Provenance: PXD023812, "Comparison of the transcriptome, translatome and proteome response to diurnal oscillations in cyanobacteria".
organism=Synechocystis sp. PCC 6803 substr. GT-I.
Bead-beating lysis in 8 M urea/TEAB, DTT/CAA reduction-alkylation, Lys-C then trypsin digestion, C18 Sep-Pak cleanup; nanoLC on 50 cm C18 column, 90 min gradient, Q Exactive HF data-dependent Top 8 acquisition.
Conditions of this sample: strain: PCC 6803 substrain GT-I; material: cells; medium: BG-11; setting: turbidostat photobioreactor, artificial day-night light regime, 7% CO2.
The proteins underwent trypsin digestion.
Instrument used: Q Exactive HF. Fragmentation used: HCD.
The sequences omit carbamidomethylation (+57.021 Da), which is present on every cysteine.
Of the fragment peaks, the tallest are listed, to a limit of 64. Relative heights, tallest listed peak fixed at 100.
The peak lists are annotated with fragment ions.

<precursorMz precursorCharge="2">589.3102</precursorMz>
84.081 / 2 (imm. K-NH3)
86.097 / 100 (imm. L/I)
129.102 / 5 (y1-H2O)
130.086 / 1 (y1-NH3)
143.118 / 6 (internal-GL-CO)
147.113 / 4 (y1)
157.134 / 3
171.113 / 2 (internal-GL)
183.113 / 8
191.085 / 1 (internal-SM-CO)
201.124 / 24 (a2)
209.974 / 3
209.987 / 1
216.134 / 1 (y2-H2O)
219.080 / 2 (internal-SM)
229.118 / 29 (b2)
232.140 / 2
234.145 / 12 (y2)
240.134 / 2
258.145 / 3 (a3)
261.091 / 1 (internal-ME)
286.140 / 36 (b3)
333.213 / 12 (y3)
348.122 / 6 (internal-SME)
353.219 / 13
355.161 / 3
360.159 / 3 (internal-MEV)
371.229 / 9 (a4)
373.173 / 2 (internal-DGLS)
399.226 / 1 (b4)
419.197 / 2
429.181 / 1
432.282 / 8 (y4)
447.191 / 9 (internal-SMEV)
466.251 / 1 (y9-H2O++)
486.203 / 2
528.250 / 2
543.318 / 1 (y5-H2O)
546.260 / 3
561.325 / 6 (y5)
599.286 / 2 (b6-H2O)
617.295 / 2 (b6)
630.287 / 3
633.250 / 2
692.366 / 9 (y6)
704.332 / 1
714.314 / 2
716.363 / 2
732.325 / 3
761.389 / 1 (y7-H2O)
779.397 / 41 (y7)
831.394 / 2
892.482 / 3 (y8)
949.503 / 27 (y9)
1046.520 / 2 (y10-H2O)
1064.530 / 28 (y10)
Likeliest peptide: IDGLSMEVVSK, secure, 99%
Calculated mass: 1176.6060 Da
Mass error: -0.2 ppm
Bonds covered: 10 of 10
Protein match: Polyribonucleotide nucleotidyltransferase (pnp, P72659)
Species: Synechocystis sp.
Order taken from the database: none